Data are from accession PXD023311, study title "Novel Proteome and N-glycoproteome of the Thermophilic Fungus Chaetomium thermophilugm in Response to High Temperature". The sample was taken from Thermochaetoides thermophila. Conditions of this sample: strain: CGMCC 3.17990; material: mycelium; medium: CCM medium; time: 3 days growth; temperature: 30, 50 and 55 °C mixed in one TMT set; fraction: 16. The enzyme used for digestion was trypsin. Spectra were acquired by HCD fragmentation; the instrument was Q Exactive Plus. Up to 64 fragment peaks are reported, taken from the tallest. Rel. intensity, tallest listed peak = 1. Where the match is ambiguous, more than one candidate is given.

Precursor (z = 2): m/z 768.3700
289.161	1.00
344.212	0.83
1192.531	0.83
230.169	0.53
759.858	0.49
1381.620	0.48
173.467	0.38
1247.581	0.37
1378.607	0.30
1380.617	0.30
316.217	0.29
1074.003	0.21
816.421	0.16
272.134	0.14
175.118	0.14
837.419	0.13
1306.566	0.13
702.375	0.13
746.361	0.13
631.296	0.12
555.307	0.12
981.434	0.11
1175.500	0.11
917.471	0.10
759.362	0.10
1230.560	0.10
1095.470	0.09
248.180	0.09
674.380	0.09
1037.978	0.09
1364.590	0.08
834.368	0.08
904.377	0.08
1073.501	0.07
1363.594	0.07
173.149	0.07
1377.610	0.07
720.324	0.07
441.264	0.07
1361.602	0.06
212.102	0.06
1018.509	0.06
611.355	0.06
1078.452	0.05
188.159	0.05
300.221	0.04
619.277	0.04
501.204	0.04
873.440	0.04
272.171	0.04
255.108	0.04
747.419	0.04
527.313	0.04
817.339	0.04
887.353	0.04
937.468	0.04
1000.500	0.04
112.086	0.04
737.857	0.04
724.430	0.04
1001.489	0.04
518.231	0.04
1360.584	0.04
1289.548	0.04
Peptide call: (tmt)-NPNFNTTNDNR
Match probability: 99%
Chemical formula: C60[13C]4H99N20[15N]O23 | Share of listed intensity explained: 66% | Backbone bonds with an ion: 9 of 10 | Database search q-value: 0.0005 | Species: Chaetomium thermophilum
Labelled peaks:
- y1, 175.118
- y2, 289.161
- y4, 518.231
- y5, 619.277
- y6, 720.324
- y7, 834.368
- y8, 981.434
- y9, 1095.470
- y10, 1192.531
- b1, 344.212
- b2, 441.264
- b3, 555.307
- b4, 702.375
- b5, 816.421
- b6, 917.471
- b7, 1018.509
- b9, 1247.581
- y2-NH3, 272.134
- y4-NH3, 501.204
- y7-NH3, 817.339
- y9-NH3, 1078.452
- y10-NH3, 1175.500
- b7-H2O, 1000.500
- b7-NH3, 1001.489
- b9-NH3, 1230.560
- a1, 316.217
- a3, 527.313
- a4, 674.380
- precursor-H2O++, 759.362
- precursor-NH3++, 759.858
- int PN, 212.102
- imm. R-NH3, 112.086
- whole tag, 230.169